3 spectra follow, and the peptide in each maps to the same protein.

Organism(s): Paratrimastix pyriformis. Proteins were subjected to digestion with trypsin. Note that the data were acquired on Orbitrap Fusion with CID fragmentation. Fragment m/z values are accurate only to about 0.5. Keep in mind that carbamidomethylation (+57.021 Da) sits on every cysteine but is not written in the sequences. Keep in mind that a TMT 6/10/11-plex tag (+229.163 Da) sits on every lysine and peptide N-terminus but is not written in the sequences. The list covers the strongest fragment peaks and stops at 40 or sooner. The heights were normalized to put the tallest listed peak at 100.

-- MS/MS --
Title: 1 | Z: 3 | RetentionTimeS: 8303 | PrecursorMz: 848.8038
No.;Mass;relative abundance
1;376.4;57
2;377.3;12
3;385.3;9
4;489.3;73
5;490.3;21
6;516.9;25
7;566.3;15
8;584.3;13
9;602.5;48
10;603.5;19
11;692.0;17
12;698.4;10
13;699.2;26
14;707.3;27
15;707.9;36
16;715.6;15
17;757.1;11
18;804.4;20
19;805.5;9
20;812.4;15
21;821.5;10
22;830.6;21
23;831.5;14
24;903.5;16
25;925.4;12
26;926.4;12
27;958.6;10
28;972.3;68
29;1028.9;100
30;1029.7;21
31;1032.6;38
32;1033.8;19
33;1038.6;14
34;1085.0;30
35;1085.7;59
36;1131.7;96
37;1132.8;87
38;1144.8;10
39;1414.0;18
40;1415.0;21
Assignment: PSGDAFVEVPTADAQDIIIK
Confidence: very high, 99%
Peak annotations:
  376.4 y1+
  377.3 y1+ iso1
  489.3 y2+
  490.3 y2+ iso1
  516.9 b8++
  602.5 y3+
  603.5 y3+ iso1
  692.0 b12-H2O++
  707.9 y11++
  715.6 y4+
  757.1 y12++
  804.4 b6+
  805.5 b6+ iso1
  821.5 y13++
  830.6 y5+
  831.5 y5+ iso1
  903.5 b7+
  958.6 y6+
  972.3 b17++
  1028.9 b18++
  1029.7 y7+
  1032.6 b8+
  1085.0 b19++
  1131.7 b9+
  1132.8 b9+ iso1
  1144.8 y8+

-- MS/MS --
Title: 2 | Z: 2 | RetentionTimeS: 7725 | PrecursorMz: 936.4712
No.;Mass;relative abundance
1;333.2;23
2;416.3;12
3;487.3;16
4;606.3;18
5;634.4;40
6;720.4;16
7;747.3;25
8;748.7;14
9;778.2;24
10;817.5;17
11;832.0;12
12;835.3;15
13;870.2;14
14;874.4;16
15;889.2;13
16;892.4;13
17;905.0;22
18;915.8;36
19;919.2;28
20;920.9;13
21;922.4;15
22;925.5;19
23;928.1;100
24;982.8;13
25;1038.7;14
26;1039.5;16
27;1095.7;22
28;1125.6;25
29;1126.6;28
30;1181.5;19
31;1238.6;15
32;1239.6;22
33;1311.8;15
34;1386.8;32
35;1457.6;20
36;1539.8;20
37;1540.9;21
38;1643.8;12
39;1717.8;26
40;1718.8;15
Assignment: GEAFISFLSENDASR
Confidence: very high, 99%
Peak annotations:
  333.2 y3+
  416.3 b2+
  487.3 b3+
  606.3 a4+
  634.4 b4+
  747.3 b5+
  817.5 b6-NH3+
  874.4 y8-NH3+
  1038.7 y9+
  1125.6 y10+
  1238.6 y11+
  1539.8 b12+
  1540.9 b12+ iso1

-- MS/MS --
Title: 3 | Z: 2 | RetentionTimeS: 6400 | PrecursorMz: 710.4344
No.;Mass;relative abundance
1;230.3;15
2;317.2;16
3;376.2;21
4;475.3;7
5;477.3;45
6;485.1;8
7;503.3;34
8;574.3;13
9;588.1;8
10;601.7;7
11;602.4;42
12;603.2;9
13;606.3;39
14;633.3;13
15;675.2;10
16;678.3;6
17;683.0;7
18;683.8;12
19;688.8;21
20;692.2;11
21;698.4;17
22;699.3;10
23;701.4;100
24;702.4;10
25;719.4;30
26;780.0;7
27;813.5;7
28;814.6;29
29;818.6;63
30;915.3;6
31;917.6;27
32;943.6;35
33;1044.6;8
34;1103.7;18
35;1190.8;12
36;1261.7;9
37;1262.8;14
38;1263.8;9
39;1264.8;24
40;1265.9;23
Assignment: SWVVIETK
Confidence: very high, 99%
Peak annotations:
  317.2 b1+
  376.2 y1+
  475.3 a2+
  477.3 y2+
  503.3 b2+
  574.3 a3+
  602.4 b3+
  606.3 y3+
  719.4 y4+
  814.6 b5+
  818.6 y5+
  917.6 y6+
  943.6 b6+
  1044.6 b7+
  1103.7 y7+

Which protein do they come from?
Epithelial splicing regulatory protein 2 (PAPYR_3049, A0ABQ8UNQ8).

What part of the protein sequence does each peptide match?
SWVVIETK (83-90), PSGDAFVEVPTADAQDIIIK (415-434), GEAFISFLSENDASR (720-734).

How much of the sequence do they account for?
Coverage: 43 of 754 residues, 6%.